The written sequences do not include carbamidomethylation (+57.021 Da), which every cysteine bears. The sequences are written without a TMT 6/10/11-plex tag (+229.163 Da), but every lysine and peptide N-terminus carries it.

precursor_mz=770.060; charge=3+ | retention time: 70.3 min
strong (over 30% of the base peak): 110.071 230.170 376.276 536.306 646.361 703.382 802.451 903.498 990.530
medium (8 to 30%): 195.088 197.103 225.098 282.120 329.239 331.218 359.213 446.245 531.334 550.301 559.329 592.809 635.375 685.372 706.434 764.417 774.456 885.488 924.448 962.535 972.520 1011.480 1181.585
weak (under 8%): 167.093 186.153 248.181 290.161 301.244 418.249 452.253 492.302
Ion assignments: 376.276 y1+ | 536.306 y2+ | 635.375 y3+ | 764.417 y4+ | 924.448 y5+ | 1011.480 y6+ | 1181.585 y8+ | 359.213 b1+ | 446.245 b2+ | 559.329 b3+ | 646.361 b4+ | 703.382 b5+ | 802.451 b6+ | 903.498 b7+ | 990.530 b8+ | 592.809 b10++ | 685.372 b5-H2O+ | 885.488 b7-H2O+ | 972.520 b8-H2O+ | 331.218 a1+ | 418.249 a2+ | 531.334 a3+ | 774.456 a6+ | 962.535 a8+ | 167.093 HG-CO internal | 195.088 HG internal | 197.103 SH-CO internal | 225.098 SH internal | 282.120 SHG internal | 110.071 Imm-H | 230.170 tag ion
Sequence: ESLSGVTSHGLSCEVCK
Probability: 99%
Close rivals: none in contention
Calculated monoisotopic mass: 2307.1605 Da; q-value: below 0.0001; Residues the ladder does not order: none

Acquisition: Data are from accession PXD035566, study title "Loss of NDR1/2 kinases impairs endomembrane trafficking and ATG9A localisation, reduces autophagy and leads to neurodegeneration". The sample comes from Mus musculus. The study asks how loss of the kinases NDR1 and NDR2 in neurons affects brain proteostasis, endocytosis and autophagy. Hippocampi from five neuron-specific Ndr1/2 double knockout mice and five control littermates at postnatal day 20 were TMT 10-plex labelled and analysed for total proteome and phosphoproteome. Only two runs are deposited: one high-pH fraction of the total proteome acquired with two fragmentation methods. Experimental condition: strain: C57BL/6J background; material: hippocampus; time: postnatal day 20; extract: total proteome (phospho-enrichment flow-through), high-pH reversed-phase fraction; tmt mix: 5 control and 5 Ndr1/2 double knockout hippocampi; fraction: high-pH fraction 4. Proteins were cut into peptides with trypsin. MS/MS on Orbitrap Eclipse, fragmentation by HCD.